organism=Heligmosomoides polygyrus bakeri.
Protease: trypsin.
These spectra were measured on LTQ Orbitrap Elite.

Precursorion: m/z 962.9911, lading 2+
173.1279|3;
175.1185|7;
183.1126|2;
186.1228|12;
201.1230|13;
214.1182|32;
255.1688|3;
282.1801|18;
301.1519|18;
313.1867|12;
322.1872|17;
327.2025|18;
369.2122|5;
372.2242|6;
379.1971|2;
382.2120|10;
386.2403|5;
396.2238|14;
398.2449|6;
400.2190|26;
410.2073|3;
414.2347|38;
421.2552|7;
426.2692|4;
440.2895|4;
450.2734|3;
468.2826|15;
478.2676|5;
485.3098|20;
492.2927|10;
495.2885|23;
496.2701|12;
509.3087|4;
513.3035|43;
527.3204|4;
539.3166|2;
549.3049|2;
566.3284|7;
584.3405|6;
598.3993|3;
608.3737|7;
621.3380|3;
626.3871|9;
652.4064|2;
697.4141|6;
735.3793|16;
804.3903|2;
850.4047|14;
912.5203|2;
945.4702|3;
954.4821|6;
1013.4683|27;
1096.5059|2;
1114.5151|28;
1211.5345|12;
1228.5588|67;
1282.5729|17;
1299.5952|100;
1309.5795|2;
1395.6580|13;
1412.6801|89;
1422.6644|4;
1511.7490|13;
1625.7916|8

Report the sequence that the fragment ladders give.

Charge 2+ and m/z 962.9911 put the neutral mass of the precursor at 1923.968 Da.

Stepping through the y ions from the C-terminus, beginning from water plus a proton (19.018):
y1 175.1185: +156.1007 = R
y2 322.1872: +147.0687 = F
y3 421.2552: +99.0680 = V
y4 492.2927: +71.0375 = A
y5 621.3380: +129.0453 = E
y6 735.3793: +114.0413 = N
y7 850.4047: +115.0254 = D
y8 1013.4683: +163.0636 = Y
y9 1114.5151: +101.0468 = T
y10 1228.5588: +114.0437 = N
y11 1299.5952: +71.0364 = A
y12 1412.6801: +113.0849 = L/I
y13 1511.7490: +99.0689 = V
y14 1625.7916: +114.0426 = N
Remainder from the last y ion to MH+: 299.18 = a gap consistent with L/I + W

The b series goes from the N-terminus, and its starting value is a proton (1.007):
b2 201.1230: +200.1157 = a gap consistent with L/I + S, or T + V
b4 414.2347: +213.1117 = a gap consistent with G + R, or N + V
b5 513.3035: +99.0688 = V
b6 626.3871: +113.0836 = L/I
b? 912.5203: +286.1332 = an unread stretch

From b 201.1230, y 1625.7916 and the neutral mass: 99.07 = V

These singly charged ions give only part of the sequence: [200.1157]VNVLANTYDNEAVFR. Any L could be I.

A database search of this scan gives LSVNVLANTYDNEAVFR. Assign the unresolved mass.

Gap 200.1157 -> LS (200.116)
Its calculated mass is 1923.969 Da, and the precursor gives 1923.968.

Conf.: 0.99
Labelled peaks:
ion	m/z
y11	1299.60
y12	1412.68
y10	1228.56
b5	513.30
b4	414.23
int(VN)	214.12
y9	1114.52
y8	1013.47
int(SVNV)	400.22
b5-H2O	495.29
a5	485.31
b3-H2O	282.18
int(SVN)	301.15
int(NVL)	327.20
y2	322.19
y11-NH3	1282.57
y6	735.38
y7	850.40
b4-H2O	396.22
y13	1511.75
b2	201.12
y12-NH3	1395.66
int(VN-CO)	186.12
int(VNV)	313.19
y10-NH3	1211.53
y4	492.29
b6	626.39
y14	1625.79
y1	175.12
b6-H2O	608.37
y3	421.26
prec-NH3++	954.48
a4	386.24
int(VNVL)	426.27
a2	173.13
y5	621.34
y9-H2O	1096.51
y14-H2O++	804.39
b2-H2O	183.11
b9	912.52